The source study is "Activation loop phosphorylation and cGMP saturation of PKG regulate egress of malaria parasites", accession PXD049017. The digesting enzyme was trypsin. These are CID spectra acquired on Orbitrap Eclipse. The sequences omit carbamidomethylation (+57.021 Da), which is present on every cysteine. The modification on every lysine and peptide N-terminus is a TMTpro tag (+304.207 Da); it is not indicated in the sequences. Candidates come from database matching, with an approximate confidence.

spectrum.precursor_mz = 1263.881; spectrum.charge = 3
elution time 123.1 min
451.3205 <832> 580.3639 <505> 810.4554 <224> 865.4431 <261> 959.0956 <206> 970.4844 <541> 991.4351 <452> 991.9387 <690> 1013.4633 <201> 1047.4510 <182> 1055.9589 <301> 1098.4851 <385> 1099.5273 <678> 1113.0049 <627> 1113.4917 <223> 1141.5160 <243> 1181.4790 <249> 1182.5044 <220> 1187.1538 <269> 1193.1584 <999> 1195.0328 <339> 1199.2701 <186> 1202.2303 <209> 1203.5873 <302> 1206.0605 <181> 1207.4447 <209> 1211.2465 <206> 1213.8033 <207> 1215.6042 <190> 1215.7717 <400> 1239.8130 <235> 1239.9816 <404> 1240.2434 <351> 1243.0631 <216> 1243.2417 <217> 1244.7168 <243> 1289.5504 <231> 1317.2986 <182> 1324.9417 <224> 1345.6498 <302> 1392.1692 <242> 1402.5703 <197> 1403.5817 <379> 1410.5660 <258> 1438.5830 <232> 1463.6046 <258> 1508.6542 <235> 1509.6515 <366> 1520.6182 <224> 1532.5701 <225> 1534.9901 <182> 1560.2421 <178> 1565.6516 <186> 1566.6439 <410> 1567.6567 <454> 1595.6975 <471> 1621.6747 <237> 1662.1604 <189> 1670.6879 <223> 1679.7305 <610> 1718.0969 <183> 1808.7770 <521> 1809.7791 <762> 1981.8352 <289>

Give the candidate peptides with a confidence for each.
M[+15.9949]DLANS[+79.9663]EQNYLEGDLTSDMYECTEEK
Confidence in the match: confident, 98%

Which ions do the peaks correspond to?
y1 (451.3205); y2 (580.3639); y4 (810.4554); b5 (865.4431); y5 (970.4844); y14 2+ (991.4351); y14 2+ isotope (991.9387); y15-NH3 2+ (1047.4510); y15 2+ (1055.9589); y6 (1099.5273); b8 (1289.5504); b9 (1403.5817); y9 (1508.6542); y9 isotope (1509.6515); b10 (1566.6439); b10 isotope (1567.6567); y10 (1595.6975); b11 (1679.7305); b12 (1808.7770); b12 isotope (1809.7791)

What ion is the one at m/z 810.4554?
That peak, m/z 810.4554, is y4: the last 4 residues (TEEK), charge 1+.

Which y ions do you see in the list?
y1, y2, y4, y5, y6, y9, y10, y14 and y15.